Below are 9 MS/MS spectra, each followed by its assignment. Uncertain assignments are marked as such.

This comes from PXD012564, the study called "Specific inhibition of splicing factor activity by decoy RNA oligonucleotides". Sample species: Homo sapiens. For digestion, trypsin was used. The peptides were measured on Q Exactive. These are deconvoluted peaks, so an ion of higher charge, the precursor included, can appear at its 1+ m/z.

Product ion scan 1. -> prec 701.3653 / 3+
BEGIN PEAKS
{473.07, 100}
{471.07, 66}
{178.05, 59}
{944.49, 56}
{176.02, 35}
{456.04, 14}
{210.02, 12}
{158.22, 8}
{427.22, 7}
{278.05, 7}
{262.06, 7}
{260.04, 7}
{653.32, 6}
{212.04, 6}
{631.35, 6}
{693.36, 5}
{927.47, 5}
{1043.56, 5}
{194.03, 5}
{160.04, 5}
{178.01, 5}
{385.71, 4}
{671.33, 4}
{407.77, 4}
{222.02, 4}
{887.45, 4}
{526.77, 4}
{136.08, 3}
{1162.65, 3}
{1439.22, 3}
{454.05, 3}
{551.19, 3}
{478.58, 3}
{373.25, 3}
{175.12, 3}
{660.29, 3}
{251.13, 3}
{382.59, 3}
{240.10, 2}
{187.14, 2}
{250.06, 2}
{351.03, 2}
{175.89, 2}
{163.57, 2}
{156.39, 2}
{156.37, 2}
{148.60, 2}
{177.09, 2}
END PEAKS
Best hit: QEAAASLVTSTVGQQNGSVVR (prob. 0.90)
Chemical formula: C86H148N28O33 | Bonds covered: 6 of 20
Peak assignments: y9+ 944.49; b7-H2O+ 653.32; y6+ 631.35; y9-NH3+ 927.47; y10+ 1043.56; b7+ 671.33; y8+ 887.45; y1+ 175.12; b2-H2O+ 240.10

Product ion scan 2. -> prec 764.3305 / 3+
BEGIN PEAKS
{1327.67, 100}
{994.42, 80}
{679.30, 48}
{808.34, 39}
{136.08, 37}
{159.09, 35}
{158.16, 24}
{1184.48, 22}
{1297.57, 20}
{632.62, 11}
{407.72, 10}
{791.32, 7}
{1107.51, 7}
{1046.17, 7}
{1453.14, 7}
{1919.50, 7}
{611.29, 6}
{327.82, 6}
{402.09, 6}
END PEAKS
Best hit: SKTEADMEEYIWENSSSER (prob. 0.90)
Chemical formula: C95H143N25O39S | Bonds covered: 5 of 18
Peak assignments: y8+ 994.42; y6+ 679.30; y7+ 808.34; Y immonium 136.08; b3++ 159.09; b10+ 1184.48; b11+ 1297.57; y7-NH3+ 791.32; y9+ 1107.51

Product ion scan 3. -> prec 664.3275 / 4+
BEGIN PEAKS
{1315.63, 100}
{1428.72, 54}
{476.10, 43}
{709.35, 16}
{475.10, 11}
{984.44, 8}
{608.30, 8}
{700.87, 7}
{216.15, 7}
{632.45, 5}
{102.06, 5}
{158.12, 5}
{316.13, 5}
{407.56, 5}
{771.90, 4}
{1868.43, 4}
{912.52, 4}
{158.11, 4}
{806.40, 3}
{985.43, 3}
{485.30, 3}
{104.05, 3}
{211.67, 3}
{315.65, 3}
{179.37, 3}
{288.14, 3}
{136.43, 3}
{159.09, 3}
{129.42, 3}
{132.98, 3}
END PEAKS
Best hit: ALNEHHVNATLDLIEGSMTVC(+57.02)TTK (prob. 0.60)
Peak assignments: b12+ 1315.63; b13+ 1428.72; y6+ 709.35; y9+ 984.44; y5+ 608.30; E immonium 102.06; M immonium 104.05

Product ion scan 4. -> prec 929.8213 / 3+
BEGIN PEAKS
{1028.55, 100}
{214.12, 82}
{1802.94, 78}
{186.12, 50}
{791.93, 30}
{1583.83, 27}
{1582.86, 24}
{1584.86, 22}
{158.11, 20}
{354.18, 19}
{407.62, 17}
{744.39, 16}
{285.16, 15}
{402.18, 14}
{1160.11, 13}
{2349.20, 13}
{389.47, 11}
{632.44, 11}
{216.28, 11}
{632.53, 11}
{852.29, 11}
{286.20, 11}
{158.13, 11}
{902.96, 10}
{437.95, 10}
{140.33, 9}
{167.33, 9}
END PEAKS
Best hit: NVASVC(+57.02)LQIGYPTVASVPHSIINGYK (prob. 0.60)
Peak assignments: y9+ 1028.55; b2+ 214.12; y17+ 1802.94; a2+ 186.12; y15++ 791.93; y15+ 1582.86; b4-H2O+ 354.18; b3+ 285.16; internal C(+57.02)LQ 402.18

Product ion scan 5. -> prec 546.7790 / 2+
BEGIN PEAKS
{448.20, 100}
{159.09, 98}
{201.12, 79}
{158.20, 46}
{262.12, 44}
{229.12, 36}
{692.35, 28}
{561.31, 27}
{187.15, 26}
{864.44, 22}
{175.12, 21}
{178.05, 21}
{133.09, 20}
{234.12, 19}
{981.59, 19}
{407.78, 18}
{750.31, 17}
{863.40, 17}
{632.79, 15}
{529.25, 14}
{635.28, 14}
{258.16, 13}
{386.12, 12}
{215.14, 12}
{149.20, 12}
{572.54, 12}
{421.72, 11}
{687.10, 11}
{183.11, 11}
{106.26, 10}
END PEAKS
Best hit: LDTAMWLSR (prob. 0.99)
Chemical formula: C48H77N13O14S | Bonds covered: 4 of 8
Peak assignments: W immonium 159.09; a2+ 201.12; b2+ 229.12; y5+ 692.35; y4+ 561.31; y7+ 864.44; y1+ 175.12

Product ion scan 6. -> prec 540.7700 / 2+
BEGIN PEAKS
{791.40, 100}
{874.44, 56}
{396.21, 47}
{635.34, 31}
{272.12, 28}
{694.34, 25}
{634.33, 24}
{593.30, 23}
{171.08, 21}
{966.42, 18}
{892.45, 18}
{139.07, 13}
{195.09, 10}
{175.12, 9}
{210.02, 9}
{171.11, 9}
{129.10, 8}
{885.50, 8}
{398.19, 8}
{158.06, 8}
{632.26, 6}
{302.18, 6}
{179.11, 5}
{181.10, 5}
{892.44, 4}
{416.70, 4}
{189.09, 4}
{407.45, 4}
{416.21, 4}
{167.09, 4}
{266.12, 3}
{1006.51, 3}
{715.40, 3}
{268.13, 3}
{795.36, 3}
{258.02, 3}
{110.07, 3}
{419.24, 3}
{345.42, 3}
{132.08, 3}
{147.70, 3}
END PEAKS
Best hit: STTPTSSPFR (prob. 0.99)
Chemical formula: C46H73N13O17 | Bonds covered: 6 of 9
Peak assignments: y7+ 791.40; y8-H2O+ 874.44; y7++ 396.21; b3-H2O+ 272.12; y6+ 694.34; y5+ 593.30; b2-H2O+ 171.08; y8+ 892.45; y1+ 175.12; b2+ 189.09; y3+ 419.24

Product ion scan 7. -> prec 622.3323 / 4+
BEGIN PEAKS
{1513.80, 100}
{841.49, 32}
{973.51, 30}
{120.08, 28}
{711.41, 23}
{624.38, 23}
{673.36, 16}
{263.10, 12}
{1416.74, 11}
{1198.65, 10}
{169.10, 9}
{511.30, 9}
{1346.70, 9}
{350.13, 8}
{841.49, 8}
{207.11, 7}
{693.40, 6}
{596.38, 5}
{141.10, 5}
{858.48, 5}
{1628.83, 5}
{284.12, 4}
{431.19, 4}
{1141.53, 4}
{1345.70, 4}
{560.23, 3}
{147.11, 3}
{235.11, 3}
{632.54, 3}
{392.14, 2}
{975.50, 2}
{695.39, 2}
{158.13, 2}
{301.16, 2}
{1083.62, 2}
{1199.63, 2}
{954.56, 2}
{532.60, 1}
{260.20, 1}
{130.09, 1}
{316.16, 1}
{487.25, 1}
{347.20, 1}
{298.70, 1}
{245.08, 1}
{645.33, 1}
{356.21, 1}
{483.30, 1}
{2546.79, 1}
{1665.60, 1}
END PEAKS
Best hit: GSRPLLSFDPAFDELPHYALLK (prob. 0.99)
Chemical formula: C117H176N28O32 | Bonds covered: 14 of 21
Peak assignments: y13+ 1513.80; y7+ 841.49; b9+ 973.51; F immonium 120.08; b7+ 711.41; b6+ 624.38; y11++ 673.36; internal FD 263.10; y12+ 1416.74; y10+ 1198.65; internal PA 169.10; b5+ 511.30; internal SFD 350.13; internal SF-CO 207.11; b7-H2O+ 693.40; a6+ 596.38; internal PA-CO 141.10; b8+ 858.48; y14+ 1628.83; internal DPA 284.12; internal FDPA 431.19; y11+ 1345.70; internal PAFDE 560.23; y1+ 147.11; internal SF 235.11; internal FDE 392.14; internal PHYALL 695.39; b3+ 301.16; y9+ 1083.62; y8+ 954.56; y2+ 260.20; y1-NH3+ 130.09; internal PAF 316.16; b7-H2O++ 347.20; internal DE 245.08; b7++ 356.21; a5+ 483.30

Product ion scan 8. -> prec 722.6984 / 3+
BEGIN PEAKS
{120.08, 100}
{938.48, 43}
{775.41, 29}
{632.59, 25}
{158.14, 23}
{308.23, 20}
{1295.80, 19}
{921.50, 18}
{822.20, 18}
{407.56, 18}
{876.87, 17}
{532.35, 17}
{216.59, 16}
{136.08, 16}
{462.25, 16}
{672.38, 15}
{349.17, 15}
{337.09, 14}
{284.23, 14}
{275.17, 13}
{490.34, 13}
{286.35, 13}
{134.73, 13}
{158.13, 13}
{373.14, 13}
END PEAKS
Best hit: APEVPVISGAFC(+57.02)YDVVLDSK (prob. 0.90)
Chemical formula: C98H152N22O31S | Bonds covered: 5 of 19
Peak assignments: F immonium 120.08; y8+ 938.48; y7+ 775.41; b10+ 921.50; Y immonium 136.08; y4+ 462.25; y3+ 349.17

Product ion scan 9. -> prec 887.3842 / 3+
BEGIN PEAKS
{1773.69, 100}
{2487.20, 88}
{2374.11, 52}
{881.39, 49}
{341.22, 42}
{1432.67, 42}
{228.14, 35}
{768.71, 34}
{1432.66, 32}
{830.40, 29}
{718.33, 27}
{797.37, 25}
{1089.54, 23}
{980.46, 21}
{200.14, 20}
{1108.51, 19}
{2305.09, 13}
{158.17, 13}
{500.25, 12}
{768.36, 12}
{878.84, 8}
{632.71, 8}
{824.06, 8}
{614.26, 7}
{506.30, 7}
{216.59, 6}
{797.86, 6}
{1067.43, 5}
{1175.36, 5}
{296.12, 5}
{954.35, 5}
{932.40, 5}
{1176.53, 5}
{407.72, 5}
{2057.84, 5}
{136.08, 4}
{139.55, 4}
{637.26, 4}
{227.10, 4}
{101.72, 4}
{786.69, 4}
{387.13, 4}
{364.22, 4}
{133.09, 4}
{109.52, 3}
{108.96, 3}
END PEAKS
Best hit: C(+57.02)TVEYGEDLPEC(+57.02)VQVYSMGGPNR (prob. 0.90)
Chemical formula: C111H170N30O40S3 | Bonds covered: 7 of 22
Peak assignments: y8+ 881.39; y7+ 718.33; y9+ 980.46; y10+ 1108.51; y5+ 500.25; internal PEC(+57.02)VQ 614.26; b9+ 1067.43; b8+ 954.35; Y immonium 136.08; internal PEC(+57.02) 387.13